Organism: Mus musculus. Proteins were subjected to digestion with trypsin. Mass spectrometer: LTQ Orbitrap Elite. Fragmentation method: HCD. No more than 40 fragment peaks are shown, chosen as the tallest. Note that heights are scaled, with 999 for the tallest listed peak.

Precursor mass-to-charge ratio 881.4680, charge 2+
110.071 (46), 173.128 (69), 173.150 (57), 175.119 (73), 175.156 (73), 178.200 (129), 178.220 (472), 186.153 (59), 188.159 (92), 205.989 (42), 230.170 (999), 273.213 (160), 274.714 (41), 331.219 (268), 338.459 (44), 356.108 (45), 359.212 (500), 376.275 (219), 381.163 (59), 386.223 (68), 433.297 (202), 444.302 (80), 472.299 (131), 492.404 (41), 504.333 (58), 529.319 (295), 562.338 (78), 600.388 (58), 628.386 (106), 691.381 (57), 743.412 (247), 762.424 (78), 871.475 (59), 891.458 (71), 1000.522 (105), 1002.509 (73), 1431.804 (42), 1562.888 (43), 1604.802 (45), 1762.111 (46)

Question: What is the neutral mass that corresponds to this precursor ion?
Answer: The neutral mass is 1760.921 Da, from (m/z − 1.00728) × 2.

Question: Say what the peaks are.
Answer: 376.28 [y1] | 433.30 [y2] | 562.34 [y3] | 691.38 [y4] | 762.42 [y5] | 891.46 [y6] | 359.21 [b1] | 472.30 [b2] | 529.32 [b3] | 628.39 [b4] | 743.41 [b5] | 871.48 [b6] | 1000.52 [b7] | 331.22 [a1] | 444.30 [a2] | 600.39 [a4] | 230.17 [whole tag]

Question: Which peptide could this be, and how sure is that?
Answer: (+229.16)-ELGVDQEAEEGK(+229.16)
Match confidence: very strong

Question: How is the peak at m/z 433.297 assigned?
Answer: The ion at m/z 433.297 is y2, corresponding to the last 2 residues (GK), charge 1+.